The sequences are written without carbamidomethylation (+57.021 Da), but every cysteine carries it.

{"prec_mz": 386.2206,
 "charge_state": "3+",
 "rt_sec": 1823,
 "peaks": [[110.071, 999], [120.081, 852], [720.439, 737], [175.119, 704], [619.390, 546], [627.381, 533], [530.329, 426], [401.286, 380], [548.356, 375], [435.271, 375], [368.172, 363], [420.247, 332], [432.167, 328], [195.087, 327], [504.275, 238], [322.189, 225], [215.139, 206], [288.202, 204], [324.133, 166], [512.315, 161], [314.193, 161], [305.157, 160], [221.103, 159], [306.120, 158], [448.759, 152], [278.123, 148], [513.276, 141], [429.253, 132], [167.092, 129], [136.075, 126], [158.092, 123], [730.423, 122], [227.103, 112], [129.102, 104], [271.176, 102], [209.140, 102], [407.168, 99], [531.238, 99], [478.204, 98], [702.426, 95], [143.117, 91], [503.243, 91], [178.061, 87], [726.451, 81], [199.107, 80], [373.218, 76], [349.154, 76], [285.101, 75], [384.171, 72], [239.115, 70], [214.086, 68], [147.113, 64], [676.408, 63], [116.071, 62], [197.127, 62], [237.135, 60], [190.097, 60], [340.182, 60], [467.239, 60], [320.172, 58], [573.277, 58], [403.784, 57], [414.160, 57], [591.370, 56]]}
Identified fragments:
| m/z | ion |
|---|---|
| 110.071 | H immonium |
| 120.081 | F immonium |
| 158.092 | y(1)-NH3 |
| 167.092 | internal GH-CO |
| 175.119 | y(1) |
| 195.087 | internal GH |
| 215.139 | a(2) |
| 221.103 | internal HT-H2O |
| 239.115 | internal HT |
| 305.157 | b(6)++ |
| 306.120 | internal EGH-H2O |
| 322.189 | y(2) |
| 324.133 | internal EGH |
| 420.247 | y(7)-H2O++ |
| 429.253 | y(7)++ |
| 435.271 | y(3) |
| 448.759 | y(8)-H2O++ |
| 513.276 | y(9)-H2O++ |
| 548.356 | y(4) |
| 619.390 | y(5) |
| 702.426 | y(6)-H2O |
| 720.439 | y(6) |
Possible peptides:
#1 LEGHTALLFR [near certain, 99%]
PTMs: none
Chemical formula: C53H85N15O14
Explained intensity: 57%
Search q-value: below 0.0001
Neutral mass: 1155.640 Da
Order taken from the database: L1-G3

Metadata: The protease used was trypsin. Instrument: Q Exactive, HCD.